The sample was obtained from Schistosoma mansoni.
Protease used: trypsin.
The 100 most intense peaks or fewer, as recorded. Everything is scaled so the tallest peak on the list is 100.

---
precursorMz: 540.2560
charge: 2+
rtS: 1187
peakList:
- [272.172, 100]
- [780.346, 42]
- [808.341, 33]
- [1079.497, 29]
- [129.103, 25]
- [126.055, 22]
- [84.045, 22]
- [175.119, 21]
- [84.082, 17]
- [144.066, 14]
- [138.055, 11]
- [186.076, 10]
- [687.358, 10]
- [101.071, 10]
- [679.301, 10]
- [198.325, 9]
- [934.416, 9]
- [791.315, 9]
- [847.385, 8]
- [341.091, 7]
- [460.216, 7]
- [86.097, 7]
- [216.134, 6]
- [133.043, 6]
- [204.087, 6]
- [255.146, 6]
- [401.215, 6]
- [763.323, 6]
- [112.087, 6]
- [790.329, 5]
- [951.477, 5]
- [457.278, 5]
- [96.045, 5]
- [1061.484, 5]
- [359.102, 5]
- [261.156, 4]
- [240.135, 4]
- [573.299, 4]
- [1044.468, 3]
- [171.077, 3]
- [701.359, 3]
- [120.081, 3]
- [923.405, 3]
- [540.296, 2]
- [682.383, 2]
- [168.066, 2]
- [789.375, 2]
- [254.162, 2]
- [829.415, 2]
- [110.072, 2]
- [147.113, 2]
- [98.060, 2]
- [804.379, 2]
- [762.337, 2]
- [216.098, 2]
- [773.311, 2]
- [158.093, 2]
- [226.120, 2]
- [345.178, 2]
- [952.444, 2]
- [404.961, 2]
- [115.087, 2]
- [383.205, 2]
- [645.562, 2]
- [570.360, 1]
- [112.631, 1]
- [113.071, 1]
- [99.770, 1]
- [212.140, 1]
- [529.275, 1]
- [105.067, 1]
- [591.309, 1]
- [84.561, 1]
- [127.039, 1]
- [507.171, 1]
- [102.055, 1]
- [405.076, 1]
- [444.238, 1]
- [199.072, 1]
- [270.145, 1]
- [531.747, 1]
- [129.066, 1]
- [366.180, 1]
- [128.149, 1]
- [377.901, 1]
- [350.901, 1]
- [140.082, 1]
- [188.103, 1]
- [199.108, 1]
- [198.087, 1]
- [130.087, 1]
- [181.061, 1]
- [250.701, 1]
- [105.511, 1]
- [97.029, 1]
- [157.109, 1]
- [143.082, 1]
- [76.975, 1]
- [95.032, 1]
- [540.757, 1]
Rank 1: QSC(cam)FREPR
Chance of being right: 0.99
Chemical formula: C44H70N16O14S | Monoisotopic mass: 1078.4978 Da | Precursor mass error: -0.3 ppm | Source protein: Small ribosomal subunit protein uS2 (A0A3Q0KTS6) | Taxon: Schistosoma mansoni
Labelled peaks: 84.045 [E-H2O immonium] | 101.071 [a1] | 102.055 [E immonium] | 112.087 [R-NH3 immonium] | 120.081 [F immonium] | 133.043 [C(cam) immonium] | 157.109 [y1-H2O] | 158.093 [y1-NH3] | 175.119 [y1] | 188.103 [a2] | 198.087 [b2-H2O] | 199.072 [b2-NH3] | 216.098 [b2] | 254.162 [y2-H2O] | 255.146 [y2-NH3] | 272.172 [y2] | 359.102 [b3-NH3] | 383.205 [y3-H2O] | 401.215 [y3] | 531.747 [parent-NH3++] | 679.301 [b5] | 687.358 [y5-NH3] | 780.346 [a6] | 790.329 [b6-H2O] | 791.315 [b6-NH3] | 808.341 [b6] | 847.385 [y6-NH3] | 934.416 [y7-NH3]